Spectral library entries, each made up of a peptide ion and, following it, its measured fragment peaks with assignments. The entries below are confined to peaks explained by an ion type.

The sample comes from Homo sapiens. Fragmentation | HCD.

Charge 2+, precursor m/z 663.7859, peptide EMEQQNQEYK
101.072 10 Imm-Q
102.056 51 a1
104.054 12 Imm-M
129.102 29 y1-H2O
130.086 29 y1-NH3
147.113 54 y1
233.096 100 a2
240.098 51 int EQ-H2O
243.080 46 b2-H2O
243.110 10 int QN
258.109 30 int EQ
261.091 28 b2
310.176 58 y2
372.123 34 b3-H2O
372.153 13 int NQE
421.209 27 y3-H2O
439.219 28 y3
460.217 14 y7-H2O(2+)
549.272 8 y4-H2O
550.253 16 y4-NH3
567.274 15 y4
681.320 79 y5
792.354 36 y6-NH3
809.380 60 y6
919.427 10 y7-H2O
920.411 46 y7-NH3
937.435 38 y7
1048.471 10 y8-H2O
1066.479 79 y8
How sure: 99%

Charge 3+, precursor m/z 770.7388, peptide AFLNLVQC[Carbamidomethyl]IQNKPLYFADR
101.071 4 Imm-Q
120.081 100 Imm-F
136.076 24 Imm-Y
158.093 3 y1-NH3
159.078 2 int AD-CO
175.119 37 y1
183.149 5 int PL-CO
185.164 3 int LV-CO
187.071 4 int AD
191.118 47 a2
200.139 13 int LN-CO
211.144 3 int PL
213.158 4 int LV
219.113 31 b2
228.134 38 int LN
233.164 3 int FL-CO
261.157 3 int FL
289.095 3 int QC[Carbamidomethyl]
327.202 5 int NLV
332.195 3 b3
341.217 8 int LNL
361.183 3 y3
375.200 4 int FLN
388.163 4 int VQC[Carbamidomethyl]
402.179 4 int QC[Carbamidomethyl]I
446.240 4 b4
508.252 4 y4
559.316 2 b5
617.823 3 y10-NH3(2+)
671.313 11 y5
762.880 3 y12(2+)
784.400 3 y6
818.411 3 y13-NH3(2+)
864.428 3 y7-NH3
881.452 48 y7
1009.533 9 y8
1123.581 10 y9
1251.629 11 y10
1364.711 3 y11
How sure: 99%